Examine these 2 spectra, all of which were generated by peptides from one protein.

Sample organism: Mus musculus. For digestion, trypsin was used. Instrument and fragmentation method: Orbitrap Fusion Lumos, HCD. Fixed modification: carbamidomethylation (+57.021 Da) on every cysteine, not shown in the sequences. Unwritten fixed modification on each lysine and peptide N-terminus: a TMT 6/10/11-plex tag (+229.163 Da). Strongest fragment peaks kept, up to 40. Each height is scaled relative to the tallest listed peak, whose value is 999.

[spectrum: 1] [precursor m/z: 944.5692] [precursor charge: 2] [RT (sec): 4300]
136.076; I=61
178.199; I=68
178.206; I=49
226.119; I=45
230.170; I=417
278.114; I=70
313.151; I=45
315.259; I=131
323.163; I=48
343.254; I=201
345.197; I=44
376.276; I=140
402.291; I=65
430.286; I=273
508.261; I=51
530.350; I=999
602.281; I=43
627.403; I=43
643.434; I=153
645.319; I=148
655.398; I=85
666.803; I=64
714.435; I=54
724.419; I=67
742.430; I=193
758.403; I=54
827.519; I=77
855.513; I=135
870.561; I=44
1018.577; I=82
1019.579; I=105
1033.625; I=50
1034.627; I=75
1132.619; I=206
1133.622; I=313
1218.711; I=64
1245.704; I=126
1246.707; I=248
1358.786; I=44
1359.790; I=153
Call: LSPQSIYNLLPGK (0.99)
Peaks accounted for: 136.076: Imm-Y; 226.119: internal PQ; 230.170: whole tag; 278.114: internal YN; 313.151: internal SPQ; 315.259: a1; 343.254: b1; 376.276: y1; 402.291: a2; 430.286: b2; 530.350: y3; 627.403: a4; 643.434: y4; 655.398: b4; 714.435: a5; 724.419: b5-H2O; 742.430: b5; 827.519: a6; 855.513: b6; 870.561: y6; 1018.577: b7; 1033.625: y7; 1132.619: b8; 1245.704: b9; 1358.786: b10

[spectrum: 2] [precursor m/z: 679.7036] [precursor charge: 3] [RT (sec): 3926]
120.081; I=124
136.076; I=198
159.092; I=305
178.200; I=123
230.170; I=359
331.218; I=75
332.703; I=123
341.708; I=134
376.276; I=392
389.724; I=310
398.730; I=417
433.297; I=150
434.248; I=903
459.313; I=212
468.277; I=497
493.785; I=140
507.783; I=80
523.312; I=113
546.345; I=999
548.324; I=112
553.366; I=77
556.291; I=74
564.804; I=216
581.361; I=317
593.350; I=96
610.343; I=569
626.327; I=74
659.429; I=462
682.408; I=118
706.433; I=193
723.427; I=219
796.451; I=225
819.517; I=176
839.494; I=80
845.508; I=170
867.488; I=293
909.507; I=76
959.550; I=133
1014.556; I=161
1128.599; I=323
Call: THITNAFNWLSM(ox)K (0.99)
Peaks accounted for: 120.081: Imm-F; 159.092: Imm-W; 230.170: whole tag; 331.218: b1; 332.703: b4-H2O++; 341.708: b4++; 376.276: y1; 389.724: b5-H2O++; 398.730: b5++; 434.248: b6++; 459.313: y2-CH4SO; 468.277: b2; 507.783: b7++; 523.312: y2; 546.345: y3-CH4SO; 553.366: a3; 556.291: b8-NH3++; 564.804: b8++; 581.361: b3; 610.343: y3; 659.429: y4-CH4SO; 682.408: b4; 723.427: y4; 796.451: b5; 839.494: a6; 845.508: y5-CH4SO; 867.488: b6; 909.507: y5; 959.550: y6-CH4SO; 1014.556: b7; 1128.599: b8

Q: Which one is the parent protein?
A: Pregnancy zone protein (Pzp, Q61838).

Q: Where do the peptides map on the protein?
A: LSPQSIYNLLPGK (612-624), THITNAFNWLSMK (1074-1086).

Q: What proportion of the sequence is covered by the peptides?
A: covered=26; length=1495 residues; coverage=2%